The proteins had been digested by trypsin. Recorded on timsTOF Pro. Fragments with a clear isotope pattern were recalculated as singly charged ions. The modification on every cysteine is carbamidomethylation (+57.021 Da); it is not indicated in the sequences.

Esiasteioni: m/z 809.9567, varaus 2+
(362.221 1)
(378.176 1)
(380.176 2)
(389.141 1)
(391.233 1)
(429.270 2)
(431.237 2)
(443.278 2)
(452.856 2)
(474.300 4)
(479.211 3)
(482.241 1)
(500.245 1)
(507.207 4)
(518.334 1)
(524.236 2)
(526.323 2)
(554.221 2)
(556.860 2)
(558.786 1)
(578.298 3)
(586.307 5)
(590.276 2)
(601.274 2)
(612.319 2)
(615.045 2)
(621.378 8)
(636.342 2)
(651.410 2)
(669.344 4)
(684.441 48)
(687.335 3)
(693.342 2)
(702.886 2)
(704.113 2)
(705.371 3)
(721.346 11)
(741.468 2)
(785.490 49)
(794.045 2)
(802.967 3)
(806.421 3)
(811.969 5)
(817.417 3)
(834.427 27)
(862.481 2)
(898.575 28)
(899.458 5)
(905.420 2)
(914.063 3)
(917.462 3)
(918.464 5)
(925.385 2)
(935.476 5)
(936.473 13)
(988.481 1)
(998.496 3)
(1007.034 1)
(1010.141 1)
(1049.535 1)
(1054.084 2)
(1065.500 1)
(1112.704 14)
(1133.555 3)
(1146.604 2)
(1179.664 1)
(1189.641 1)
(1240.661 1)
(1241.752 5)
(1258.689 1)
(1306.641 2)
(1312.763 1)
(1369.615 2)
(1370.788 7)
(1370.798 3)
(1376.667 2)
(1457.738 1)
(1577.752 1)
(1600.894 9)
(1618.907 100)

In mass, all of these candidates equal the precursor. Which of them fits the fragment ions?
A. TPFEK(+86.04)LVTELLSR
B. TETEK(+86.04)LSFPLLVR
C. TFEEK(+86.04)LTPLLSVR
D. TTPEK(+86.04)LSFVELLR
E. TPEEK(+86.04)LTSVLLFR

C, that is, TFEEK(+86.04)LTPLLSVR.

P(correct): 90%
Annotated peaks: 429.270 is int. K(+86.04)LT, 474.300 is y4, 479.211 is a4, 507.207 is b4, 526.323 is int. K(+86.04)LTP, 556.860 is y9^2, 586.307 is int. EEK(+86.04)L, 621.378 is y10^2, 684.441 is y6, 721.346 is b5, 785.490 is y7, 834.427 is b6, 898.575 is y8, 917.462 is b7-18, 935.476 is b7, 1112.704 is y9, 1241.752 is y10, 1258.689 is b10, 1370.788 is y11, 1618.907 is p